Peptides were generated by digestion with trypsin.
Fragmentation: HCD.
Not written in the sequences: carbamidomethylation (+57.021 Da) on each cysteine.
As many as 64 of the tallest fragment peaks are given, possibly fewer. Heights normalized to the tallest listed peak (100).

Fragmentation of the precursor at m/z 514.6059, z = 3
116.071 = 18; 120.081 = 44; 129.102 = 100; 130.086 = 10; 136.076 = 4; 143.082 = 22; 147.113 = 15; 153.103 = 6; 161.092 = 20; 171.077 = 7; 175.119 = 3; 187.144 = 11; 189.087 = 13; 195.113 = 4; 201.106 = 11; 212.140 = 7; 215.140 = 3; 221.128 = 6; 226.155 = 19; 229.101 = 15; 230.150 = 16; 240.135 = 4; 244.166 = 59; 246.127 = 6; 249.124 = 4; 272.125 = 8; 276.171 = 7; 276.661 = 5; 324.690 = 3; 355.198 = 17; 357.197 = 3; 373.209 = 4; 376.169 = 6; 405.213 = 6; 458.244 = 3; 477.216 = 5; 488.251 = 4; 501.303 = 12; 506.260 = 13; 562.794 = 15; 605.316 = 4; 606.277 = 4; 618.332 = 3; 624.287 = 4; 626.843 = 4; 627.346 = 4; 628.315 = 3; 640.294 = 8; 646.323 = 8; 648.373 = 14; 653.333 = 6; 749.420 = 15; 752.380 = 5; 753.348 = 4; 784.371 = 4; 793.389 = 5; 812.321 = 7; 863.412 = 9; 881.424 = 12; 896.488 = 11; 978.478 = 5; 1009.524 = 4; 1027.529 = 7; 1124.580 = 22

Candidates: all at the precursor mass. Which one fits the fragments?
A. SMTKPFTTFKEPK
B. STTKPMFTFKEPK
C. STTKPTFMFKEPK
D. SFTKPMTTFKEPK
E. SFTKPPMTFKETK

B, peptide STTKPMFTFKEPK. Number of matched b and y ions: 8 for A, 15 for B, 11 for C, 8 for D and 1 for E.

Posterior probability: 99%
Fragment assignments: 147.11 [y1]; 244.17 [y2]; 373.21 [y3]; 501.30 [y4]; 648.37 [y5]; 324.69 [y5^2]; 749.42 [y6]; 896.49 [y7]; 1027.53 [y8]; 1124.58 [y9]; 562.79 [y9^2]; 626.84 [y10^2]; 189.09 [b2]; 646.32 [b6]; 793.39 [b7]; 129.10 [y1-H2O]; 130.09 [y1-NH3]; 226.16 [y2-H2O]; 355.20 [y3-H2O]; 1009.52 [y8-H2O]; 618.33 [y10-NH3^2]; 171.08 [b2-H2O]; 272.13 [b3-H2O]; 201.11 [b4-NH3^2]; 628.32 [b6-H2O]; 161.09 [a2]; 212.14 [int. TK-H2O]; 221.13 [int. FT-CO]; 229.10 [int. PM]; 230.15 [int. TK]; 249.12 [int. FT]; 276.17 [int. FK]; 357.20 [int. KPM]; 376.17 [int. PMF]; 405.21 [int. FKE]; 458.24 [int. TKPM]; 477.22 [int. PMFT]; 506.26 [int. TFKE]; 624.29 [int. PMFTF]; 752.38 [int. PMFTFK]; 120.08 [imm F]; 627.35 [y10^2+i]